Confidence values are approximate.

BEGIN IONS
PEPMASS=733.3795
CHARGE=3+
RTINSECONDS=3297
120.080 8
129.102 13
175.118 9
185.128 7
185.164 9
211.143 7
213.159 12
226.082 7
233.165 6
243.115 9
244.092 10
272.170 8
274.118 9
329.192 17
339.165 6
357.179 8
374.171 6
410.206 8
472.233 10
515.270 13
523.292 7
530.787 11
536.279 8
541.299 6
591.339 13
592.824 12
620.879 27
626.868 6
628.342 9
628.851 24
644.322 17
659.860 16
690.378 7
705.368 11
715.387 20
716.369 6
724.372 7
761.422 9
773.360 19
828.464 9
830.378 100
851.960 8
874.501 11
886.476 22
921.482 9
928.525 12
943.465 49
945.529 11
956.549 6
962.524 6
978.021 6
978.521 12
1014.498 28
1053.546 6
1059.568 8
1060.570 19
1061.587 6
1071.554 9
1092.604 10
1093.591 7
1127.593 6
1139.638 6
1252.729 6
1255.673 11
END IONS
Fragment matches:
175.118  y1
185.128  internal-LA
226.082  b2-H2O
244.092  b2
272.170  y2
329.192  y3
339.165  b3-H2O
357.179  b3
410.206  b4-H2O
472.233  y8^2+
515.270  y4
523.292  b5-H2O
536.279  b9^2+
541.299  b5
592.824  b10^2+
628.342  b11^2+
644.322  y5
773.360  y6
830.378  y7
921.482  y16^2+
943.465  y8
978.021  y17^2+
978.521  y17^2+ 13C
1014.498  y9
1053.546  b9-H2O
1071.554  b9
1127.593  y10
1255.673  b11
Proposed peptide: ENLALKELC[+57.0215]LALGEEWGPR (almost certain)
PTMs: carbamidomethylation on C9
Molecular formula: C97H156N26O30S
Monoisotopic mass: 2197.1201 Da
Precursor mass error: -1.6 ppm
Intensity explained: 52%
Backbone bonds with an ion: 13 of 18
Measured neutral mass: 2197.117 Da

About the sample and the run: Conditions of this sample: run type: standard. Fragmentation type: HCD. Source: synthetic peptides.